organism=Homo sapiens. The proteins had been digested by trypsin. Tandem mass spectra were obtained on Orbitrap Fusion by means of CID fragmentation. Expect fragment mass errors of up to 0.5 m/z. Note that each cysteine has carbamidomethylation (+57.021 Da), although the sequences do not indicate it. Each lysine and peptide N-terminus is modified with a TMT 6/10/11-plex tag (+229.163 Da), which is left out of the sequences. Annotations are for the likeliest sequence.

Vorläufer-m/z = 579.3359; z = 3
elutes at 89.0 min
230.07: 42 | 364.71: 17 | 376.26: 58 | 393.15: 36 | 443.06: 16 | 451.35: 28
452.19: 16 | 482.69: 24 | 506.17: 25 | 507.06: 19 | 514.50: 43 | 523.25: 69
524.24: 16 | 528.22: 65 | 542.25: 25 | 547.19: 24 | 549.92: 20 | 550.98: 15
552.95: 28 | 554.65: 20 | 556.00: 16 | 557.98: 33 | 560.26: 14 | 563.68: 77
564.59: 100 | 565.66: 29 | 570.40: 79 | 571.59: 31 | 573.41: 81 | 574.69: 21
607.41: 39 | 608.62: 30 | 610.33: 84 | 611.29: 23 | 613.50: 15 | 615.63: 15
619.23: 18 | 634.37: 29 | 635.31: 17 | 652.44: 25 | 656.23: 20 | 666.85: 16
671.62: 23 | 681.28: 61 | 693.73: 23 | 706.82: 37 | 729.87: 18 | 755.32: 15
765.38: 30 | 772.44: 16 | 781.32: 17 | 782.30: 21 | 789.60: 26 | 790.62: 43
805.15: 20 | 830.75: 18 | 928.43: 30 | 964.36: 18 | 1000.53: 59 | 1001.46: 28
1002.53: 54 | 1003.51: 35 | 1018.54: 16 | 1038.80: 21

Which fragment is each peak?
376.26 y1; 482.69 y6++; 506.17 y2-NH3; 523.25 y2; 524.24 y2 M+1; 528.22 b7++; 563.68 b8++; 573.41 p-H2O+++; 607.41 b9++; 610.33 y3; 681.28 y4; 772.44 b5; 964.36 y6

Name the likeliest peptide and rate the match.
  REGVTPWASFK | 99%

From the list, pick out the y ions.
y1, y2, y3, y4 and y6.

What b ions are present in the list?
b5, b7, b8 and b9.